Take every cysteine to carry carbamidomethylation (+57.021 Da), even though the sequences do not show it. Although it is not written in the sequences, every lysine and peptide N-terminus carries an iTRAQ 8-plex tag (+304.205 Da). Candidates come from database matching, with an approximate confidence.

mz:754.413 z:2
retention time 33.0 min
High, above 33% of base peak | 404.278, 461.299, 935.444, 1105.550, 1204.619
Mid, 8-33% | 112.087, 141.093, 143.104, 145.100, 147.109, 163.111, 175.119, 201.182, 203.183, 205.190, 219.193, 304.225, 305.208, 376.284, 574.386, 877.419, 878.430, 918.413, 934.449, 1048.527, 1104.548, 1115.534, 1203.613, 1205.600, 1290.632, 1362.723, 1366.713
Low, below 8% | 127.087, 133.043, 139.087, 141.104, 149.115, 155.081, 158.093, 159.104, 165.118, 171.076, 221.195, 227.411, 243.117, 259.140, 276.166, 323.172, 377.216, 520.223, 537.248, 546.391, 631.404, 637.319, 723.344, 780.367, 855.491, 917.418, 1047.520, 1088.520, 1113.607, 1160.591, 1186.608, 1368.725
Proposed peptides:
1. VGIGPGSVCTTR (99%)
Mods: only the fixed ones
Elemental formula: C56[13C]7H110N19[15N]O20S
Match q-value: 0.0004
Source protein: GMP reductase (GMPR2, A0A452E631)
Position in protein: 178-189
Taxon: Capra hircus
Neutral mass: 1506.811 Da
Order taken from the database: S7-V8
Ion assignments: 112.087 is imm(R-NH3), 133.043 is imm(C(cam)), 158.093 is y1-NH3, 175.119 is y1, 259.140 is y2-NH3, 276.166 is y2, 376.284 is a1, 377.216 is y3, 404.278 is b1, 461.299 is b2, 520.223 is y4-NH3, 537.248 is y4, 546.391 is a3, 574.386 is b3, 631.404 is b4, 723.344 is y6, 780.367 is y7, 877.419 is y8, 917.418 is y9-NH3, 934.449 is y9, 1047.520 is y10, 1104.548 is y11, 1113.607 is b9-H2O

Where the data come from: This sample is of Capra hircus origin. Conditions of this sample: strain: Anhui white goat; material: ovary; itraq mix: prepubertal and pubertal ovaries. Digestion protease: trypsin. The instrument used was Q Exactive HF.